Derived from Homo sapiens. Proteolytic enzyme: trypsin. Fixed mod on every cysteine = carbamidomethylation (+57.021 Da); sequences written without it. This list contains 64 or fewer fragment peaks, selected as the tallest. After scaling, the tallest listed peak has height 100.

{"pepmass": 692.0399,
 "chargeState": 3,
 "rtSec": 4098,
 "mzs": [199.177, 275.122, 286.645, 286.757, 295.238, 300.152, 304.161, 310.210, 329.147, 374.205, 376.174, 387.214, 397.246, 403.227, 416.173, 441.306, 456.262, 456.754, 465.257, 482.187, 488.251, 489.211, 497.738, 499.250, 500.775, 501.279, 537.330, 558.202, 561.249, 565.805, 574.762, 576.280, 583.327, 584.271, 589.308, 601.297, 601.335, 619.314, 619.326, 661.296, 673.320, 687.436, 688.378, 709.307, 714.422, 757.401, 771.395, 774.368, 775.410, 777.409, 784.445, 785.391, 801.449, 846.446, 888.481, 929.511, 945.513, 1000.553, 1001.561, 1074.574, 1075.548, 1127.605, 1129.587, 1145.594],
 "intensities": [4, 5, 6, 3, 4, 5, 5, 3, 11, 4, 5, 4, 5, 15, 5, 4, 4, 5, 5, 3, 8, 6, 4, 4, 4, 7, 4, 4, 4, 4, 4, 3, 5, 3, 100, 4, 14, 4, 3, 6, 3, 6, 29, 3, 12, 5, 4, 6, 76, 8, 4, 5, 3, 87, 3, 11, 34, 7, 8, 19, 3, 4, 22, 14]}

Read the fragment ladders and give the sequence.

The neutral mass is 2073.098 Da for the 3+ precursor at m/z 692.0399.

y ladder as read from the C-terminus, with water plus a proton (19.018) as the base:
y2 304.161: +285.143 = a mass that would fit E + R, or V + W
y3 403.227: +99.066 = V
y4 589.308: +186.081 = W
y5 688.378: +99.070 = V
y6 775.410: +87.032 = S
y7 846.446: +71.036 = A
y8 945.513: +99.067 = V
y10 1145.594: +200.081 = a mass that would fit A + E
From the final y ion to the whole peptide (MH+): 928.51 = an open gap

Beginning at a proton (1.007), read the b ions from the N-terminus:
b? 441.306: +440.299 = an open gap
b? 601.335: +160.029 = C(+57.02)
b? 714.422: +113.087 = L/I
b? 801.449: +87.027 = S
b? 929.511: +128.062 = Q
b? 1000.553: +71.042 = A
b? 1129.587: +129.034 = E

The steps fix [440.299]CLSQAEVASVWV[285.143], where a mass stands for residues that they leave open. Leu and Ile weigh the same, so both are written L.

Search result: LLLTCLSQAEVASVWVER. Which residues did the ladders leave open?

LLLT weighs 440.300, for the gap of 440.299.
ER weighs 285.144, for the gap of 285.143.
The peptide's calculated mass is 2073.093 Da.

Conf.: 99%
Explained peaks: 589.308 [y4] | 846.446 [y7] | 775.410 [y6] | 945.513 [y8] | 688.378 [y5] | 1129.587 [b10] | 403.227 [y3] | 601.335 [b5] | 1145.594 [y10] | 714.422 [b6] | 929.511 [b8] | 329.147 [internal-QAE] | 1001.561 [b9 iso1] | 488.251 [internal-LLTC] | 1000.553 [b9] | 489.211 [internal-CLSQ] | 286.645 [y4-NH3++] | 583.327 [b5-H2O] | 757.401 [y6-H2O] | 304.161 [y2] | 300.152 [internal-AEV] | 199.177 [a2] | 441.306 [b4] | 801.449 [b7]